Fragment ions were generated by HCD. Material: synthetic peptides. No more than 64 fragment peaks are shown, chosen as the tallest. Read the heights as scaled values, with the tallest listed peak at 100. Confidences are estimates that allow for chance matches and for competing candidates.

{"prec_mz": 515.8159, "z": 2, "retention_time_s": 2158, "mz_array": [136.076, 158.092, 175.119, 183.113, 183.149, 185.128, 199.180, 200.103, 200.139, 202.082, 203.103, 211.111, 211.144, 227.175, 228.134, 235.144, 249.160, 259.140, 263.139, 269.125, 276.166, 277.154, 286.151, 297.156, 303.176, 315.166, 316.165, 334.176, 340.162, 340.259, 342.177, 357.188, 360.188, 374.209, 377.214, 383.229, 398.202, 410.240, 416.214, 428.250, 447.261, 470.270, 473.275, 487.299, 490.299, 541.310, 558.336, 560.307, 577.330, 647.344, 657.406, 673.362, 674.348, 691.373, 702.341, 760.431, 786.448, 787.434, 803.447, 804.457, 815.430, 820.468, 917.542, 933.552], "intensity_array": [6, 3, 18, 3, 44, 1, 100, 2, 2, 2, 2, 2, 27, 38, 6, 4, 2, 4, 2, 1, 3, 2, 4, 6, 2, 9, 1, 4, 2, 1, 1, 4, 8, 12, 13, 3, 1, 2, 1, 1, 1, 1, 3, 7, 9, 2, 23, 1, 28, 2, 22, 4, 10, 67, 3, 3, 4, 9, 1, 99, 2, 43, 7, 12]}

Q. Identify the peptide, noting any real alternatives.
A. LIINSITTR, firm

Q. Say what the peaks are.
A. y1 = 175.119, y2 = 276.166, y3 = 377.214, y4 = 490.299, y5 = 577.330, y6 = 691.373, y7 = 804.457, y8 = 917.542, b2 = 227.175, b3 = 340.259, y1-NH3 = 158.092, y2-NH3 = 259.140, y3-NH3 = 360.188, y4-NH3 = 473.275, y5-NH3 = 560.307, y6-H2O = 673.362, y6-NH3 = 674.348, y7-H2O = 786.448, y7-NH3 = 787.434, a2 = 199.180, internal-IN-CO = 200.139, internal-NS = 202.082, internal-TT = 203.103, internal-IN = 228.134, internal-INS-H2O = 297.156, internal-INS = 315.166, internal-NSIT = 416.214, internal-IINS = 428.250